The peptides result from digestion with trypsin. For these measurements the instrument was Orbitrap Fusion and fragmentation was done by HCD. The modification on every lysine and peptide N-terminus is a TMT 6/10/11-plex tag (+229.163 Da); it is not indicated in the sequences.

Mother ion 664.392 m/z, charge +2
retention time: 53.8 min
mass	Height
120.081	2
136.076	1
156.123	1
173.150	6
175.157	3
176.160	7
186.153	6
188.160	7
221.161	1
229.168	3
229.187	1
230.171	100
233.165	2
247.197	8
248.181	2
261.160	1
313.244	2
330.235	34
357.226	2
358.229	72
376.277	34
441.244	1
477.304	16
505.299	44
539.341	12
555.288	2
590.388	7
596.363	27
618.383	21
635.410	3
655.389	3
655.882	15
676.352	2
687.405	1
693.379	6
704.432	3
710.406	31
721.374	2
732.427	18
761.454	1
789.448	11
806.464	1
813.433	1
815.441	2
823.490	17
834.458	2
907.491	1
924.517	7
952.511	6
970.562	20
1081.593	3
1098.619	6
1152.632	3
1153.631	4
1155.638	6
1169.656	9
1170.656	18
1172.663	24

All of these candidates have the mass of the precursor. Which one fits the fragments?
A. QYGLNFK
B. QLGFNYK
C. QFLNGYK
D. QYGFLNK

The peptide is QFLNGYK (C).

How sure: 0.99
Fragment ions:
mz,ion
120.08,Imm-F
136.08,Imm-Y
230.17,cleaved tag
233.17,internal FL-CO
261.16,internal FL
330.24,a1
358.23,b1
376.28,y1
477.30,a2
505.30,b2
539.34,y2
590.39,a3
596.36,y3
618.38,b3
655.39,precursor-H2O^2
655.88,precursor-NH3^2
693.38,y4-NH3
704.43,a4
710.41,y4
732.43,b4
761.45,a5
789.45,b5
806.46,y5-NH3
823.49,y5
924.52,a6
952.51,b6
970.56,y6